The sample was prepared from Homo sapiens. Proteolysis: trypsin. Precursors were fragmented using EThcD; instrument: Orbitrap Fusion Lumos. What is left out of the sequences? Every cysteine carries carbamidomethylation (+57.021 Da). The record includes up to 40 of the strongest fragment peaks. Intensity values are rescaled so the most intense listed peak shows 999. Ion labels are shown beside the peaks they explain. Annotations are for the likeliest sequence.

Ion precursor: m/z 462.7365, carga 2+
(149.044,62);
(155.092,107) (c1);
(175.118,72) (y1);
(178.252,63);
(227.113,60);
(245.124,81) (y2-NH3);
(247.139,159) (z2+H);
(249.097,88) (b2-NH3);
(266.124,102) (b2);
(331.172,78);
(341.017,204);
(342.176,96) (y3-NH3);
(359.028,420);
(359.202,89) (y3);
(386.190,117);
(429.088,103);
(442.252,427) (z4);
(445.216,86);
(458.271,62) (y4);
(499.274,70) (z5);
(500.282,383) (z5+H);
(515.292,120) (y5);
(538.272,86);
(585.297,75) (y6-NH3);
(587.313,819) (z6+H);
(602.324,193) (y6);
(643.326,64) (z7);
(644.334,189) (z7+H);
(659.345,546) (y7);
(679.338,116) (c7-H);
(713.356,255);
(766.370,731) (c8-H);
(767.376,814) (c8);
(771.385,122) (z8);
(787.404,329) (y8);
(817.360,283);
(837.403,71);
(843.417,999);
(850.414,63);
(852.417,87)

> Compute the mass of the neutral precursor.
Neutral mass: 923.458 Da; formula: (m/z − 1.00728) × 2.

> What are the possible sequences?
HQGSGVPSR
Match probability: 0.99
Runners-up: n/a

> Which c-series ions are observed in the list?
c1 and c8.

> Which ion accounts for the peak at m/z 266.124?
The peak at m/z 266.124 comes from b2, that is, the first 2 residues (HQ), charge 1+.